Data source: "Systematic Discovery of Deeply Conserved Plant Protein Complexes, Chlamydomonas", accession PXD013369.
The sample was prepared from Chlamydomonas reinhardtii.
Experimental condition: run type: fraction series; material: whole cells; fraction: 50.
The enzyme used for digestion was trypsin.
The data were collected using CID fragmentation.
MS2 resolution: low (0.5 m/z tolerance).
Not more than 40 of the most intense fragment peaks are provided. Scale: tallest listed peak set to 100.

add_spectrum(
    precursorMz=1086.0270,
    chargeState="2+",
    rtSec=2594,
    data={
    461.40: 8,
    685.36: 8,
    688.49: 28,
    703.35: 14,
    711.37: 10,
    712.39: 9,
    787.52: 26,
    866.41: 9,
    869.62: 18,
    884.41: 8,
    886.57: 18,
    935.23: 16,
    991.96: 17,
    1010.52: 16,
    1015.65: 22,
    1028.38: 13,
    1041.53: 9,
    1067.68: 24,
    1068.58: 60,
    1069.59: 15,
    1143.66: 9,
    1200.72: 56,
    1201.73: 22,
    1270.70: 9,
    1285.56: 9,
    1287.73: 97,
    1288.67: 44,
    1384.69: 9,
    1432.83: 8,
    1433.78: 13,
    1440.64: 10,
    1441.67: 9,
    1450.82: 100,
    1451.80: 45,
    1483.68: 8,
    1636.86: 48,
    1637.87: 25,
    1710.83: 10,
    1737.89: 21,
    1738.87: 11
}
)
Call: STNMTWYSGQEVVNLKGEK
Match confidence: secure
Formula: C94H147N25O32S
Calculated monoisotopic mass: 2170.0365 Da
Precursor mass error: +1.4 ppm
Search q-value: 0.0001
Residues whose order the peaks leave open: S1-T2, N14-L15, K16-K19
Annotation: {"y13": 1450.82, "y12": 1287.73, "y11": 1200.72, "y14": 1636.86, "y13 M+1": 1451.80, "y12 M+1": 1288.67, "y6": 688.49, "y7": 787.52, "y14 M+1": 1637.87, "y11 M+1": 1201.73, "y9": 1015.65, "y15": 1737.89, "y15++ or y8-NH3": 869.62, "y8": 886.57, "y17++": 991.96, "b9-H2O": 1010.52, "y16++": 935.23, "b6-H2O": 703.35, "b9": 1028.38, "y13-NH3": 1433.78, "y15 M+1": 1738.87, "b15": 1710.83, "y12-NH3": 1270.70, "b7-H2O": 866.41, "b12": 1384.69, "y10": 1143.66, "b11": 1285.56, "y4": 461.40, "b13": 1483.68, "b7": 884.41, "y13-H2O": 1432.83}